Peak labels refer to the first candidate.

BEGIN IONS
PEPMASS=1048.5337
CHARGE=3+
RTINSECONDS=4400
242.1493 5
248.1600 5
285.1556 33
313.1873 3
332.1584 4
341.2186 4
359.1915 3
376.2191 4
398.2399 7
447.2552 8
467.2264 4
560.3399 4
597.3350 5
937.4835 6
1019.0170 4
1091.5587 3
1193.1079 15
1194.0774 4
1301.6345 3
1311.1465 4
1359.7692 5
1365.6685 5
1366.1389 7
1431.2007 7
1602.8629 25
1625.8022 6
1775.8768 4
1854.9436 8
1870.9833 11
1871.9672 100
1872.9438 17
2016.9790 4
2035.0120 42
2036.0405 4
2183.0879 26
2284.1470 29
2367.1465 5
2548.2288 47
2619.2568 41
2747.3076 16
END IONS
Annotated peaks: 248.1600 (y2); 376.2191 (y3); 447.2552 (y4); 560.3399 (y5); 1359.7692 (y12); 1602.8629 (y15); 1871.9672 (y18); 2035.0120 (y19); 1091.5587 (y20(2+)); 285.1556 (b3); 398.2399 (b4); 597.3350 (b6); 359.1915 (y3-17); 1854.9436 (y18-17); 2367.1465 (y22-17); 242.1493 (int. LQ); 313.1873 (int. LQA); 341.2186 (int. QVL)
Candidates, best first:
- GQVLQAYTTFYPGDGGEGQRPTFLLAQTK 90%
Formula: C142H215N37O44
Mass error: +2.2 ppm
Intensity explained: 50%
Bonds covered: 12 of 28
From protein: White collar 1 protein (SMACR_03527, A0A8S8ZZF4)
Location: 766-794
Protein's organism: Sordaria macrospora
Residues the ladder does not order: G1-V3, Q5-A6, Y7-T9, P12-D14, G15-E17, G18-L24, T28-K29

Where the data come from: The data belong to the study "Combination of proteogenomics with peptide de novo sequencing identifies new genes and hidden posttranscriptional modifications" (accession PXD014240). Sample origin: Sordaria macrospora. Sample details: strain: R19027 (wild type); genotype: wild type; genome: PRJNA391581; material: mycelium; time: 7 days; medium: BMM liquid medium; method: trypsin digestion, pH 8. Protein digestion was performed with trypsin.